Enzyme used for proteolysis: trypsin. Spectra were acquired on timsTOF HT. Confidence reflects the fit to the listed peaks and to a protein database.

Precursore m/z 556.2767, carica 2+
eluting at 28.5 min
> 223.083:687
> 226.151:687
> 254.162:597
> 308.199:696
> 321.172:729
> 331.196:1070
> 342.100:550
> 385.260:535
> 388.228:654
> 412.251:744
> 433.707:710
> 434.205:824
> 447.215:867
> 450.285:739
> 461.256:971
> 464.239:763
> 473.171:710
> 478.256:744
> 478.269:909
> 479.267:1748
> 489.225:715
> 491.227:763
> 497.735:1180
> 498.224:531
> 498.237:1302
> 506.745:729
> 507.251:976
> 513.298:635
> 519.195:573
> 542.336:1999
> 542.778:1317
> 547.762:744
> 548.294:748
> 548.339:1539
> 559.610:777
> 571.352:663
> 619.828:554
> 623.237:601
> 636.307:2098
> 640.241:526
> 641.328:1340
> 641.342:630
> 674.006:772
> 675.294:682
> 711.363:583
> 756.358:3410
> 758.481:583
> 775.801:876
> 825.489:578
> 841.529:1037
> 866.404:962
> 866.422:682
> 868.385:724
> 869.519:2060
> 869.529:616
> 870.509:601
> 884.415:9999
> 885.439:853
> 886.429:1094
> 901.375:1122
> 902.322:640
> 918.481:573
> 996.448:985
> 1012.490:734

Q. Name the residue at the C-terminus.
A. It is lysine (K).

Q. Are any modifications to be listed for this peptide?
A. No, none to report.

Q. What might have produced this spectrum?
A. VQQDYFSPK
ID confidence: 99%

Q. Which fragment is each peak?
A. 321.172: y5^2+, 331.196: y3, 433.707: y7-18^2+, 434.205: y7-17^2+, 478.269: y4, 497.735: y8-18^2+, 498.224: y8-17^2+, 498.237: y8-18^2+ 13C, 506.745: y8^2+, 547.762: p-17^2+, 641.328: y5, 756.358: y6, 866.404: y7-18, 868.385: b7, 884.415: y7, 1012.490: y8